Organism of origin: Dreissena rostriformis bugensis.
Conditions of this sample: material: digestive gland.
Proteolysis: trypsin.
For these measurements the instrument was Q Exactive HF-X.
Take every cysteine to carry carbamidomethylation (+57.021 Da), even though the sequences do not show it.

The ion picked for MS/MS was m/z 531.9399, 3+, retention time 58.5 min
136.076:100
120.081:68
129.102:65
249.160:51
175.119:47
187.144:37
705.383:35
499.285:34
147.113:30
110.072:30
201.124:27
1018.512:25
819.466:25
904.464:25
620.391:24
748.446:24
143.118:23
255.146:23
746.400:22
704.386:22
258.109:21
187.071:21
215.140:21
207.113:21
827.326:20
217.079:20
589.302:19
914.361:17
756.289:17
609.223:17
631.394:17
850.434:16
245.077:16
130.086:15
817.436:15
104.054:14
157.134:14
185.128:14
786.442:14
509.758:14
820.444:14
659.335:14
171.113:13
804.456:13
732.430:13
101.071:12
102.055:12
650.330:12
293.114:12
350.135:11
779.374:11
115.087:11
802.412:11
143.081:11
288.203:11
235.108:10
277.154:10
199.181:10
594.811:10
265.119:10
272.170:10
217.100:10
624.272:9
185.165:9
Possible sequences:
1) LYEGINSAMNRPTK - confident
PTMs: none | Theoretical neutral mass: 1592.7981 Da | Precursor mass error: -0.1 ppm | Matched intensity: 33% | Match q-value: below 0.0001 | From protein: C-mannosyltransferase DPY19L1 (DPMN_058454, A0A9D4HDP3) | Protein positions: 149-162 | Measured neutral mass: 1592.798 Da
Fragment annotation:
immonium Y: 136.076
y1-18: 129.102
a2: 249.160
y1: 147.113
y9: 1018.512
y8: 904.464
y6: 746.400
y1-17: 130.086
y7: 817.436
immonium M: 104.054
y9(2+): 509.758
y12(2+): 659.335
immonium E: 102.055
y12-18(2+): 650.330
int(YEG): 350.135
b2: 277.154
y11(2+): 594.811